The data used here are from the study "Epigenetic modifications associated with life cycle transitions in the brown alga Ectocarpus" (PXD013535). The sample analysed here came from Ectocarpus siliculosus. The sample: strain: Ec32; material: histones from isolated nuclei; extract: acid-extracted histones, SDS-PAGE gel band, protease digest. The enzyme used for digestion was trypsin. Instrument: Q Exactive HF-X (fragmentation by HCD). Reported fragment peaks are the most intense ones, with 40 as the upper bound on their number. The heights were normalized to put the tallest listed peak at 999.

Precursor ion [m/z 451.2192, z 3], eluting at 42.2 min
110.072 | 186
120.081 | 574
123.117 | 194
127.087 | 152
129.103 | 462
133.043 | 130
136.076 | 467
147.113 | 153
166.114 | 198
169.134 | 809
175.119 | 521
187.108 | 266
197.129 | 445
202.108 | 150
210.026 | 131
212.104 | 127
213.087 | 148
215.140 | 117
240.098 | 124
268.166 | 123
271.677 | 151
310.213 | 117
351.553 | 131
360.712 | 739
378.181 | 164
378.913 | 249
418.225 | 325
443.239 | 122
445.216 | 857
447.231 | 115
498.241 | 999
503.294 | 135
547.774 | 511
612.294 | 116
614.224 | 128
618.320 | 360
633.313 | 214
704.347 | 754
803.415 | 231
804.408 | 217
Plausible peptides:
  QEVC[Carbamidomethyl]DFIERR, 0.99
Mods: carbamidomethylation on C4
Formula: C56H90N18O19S
Precursor mass error: +0.5 ppm
Intensity explained: 44%
Backbone bonds with an ion: 7 of 9
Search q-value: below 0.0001
Species: Ectocarpus siliculosus
Neutral mass: 1350.636 Da
Order taken from the database: F6-E8
Assigned peaks:
110.072 | 186 n/a
120.081 | 574 immonium F
123.117 | 194 n/a
127.087 | 152 n/a
129.103 | 462 n/a
133.043 | 130 immonium C(cam)
136.076 | 467 n/a
147.113 | 153 n/a
166.114 | 198 y2²⁺
169.134 | 809 n/a
175.119 | 521 y1
187.108 | 266 n/a
197.129 | 445 n/a
202.108 | 150 n/a
210.026 | 131 n/a
212.104 | 127 n/a
213.087 | 148 n/a
215.140 | 117 n/a
240.098 | 124 b2-H2O
268.166 | 123 n/a
271.677 | 151 n/a
310.213 | 117 n/a
351.553 | 131 n/a
360.712 | 739 y5²⁺
378.181 | 164 n/a
378.913 | 249 n/a
418.225 | 325 y6²⁺
443.239 | 122 y3-NH3
445.216 | 857 prec-H2O³⁺
447.231 | 115 n/a
498.241 | 999 y7²⁺
503.294 | 135 n/a
547.774 | 511 y8²⁺
612.294 | 116 y9²⁺
614.224 | 128 b5-H2O
618.320 | 360 n/a
633.313 | 214 n/a
704.347 | 754 n/a
803.415 | 231 n/a
804.408 | 217 n/a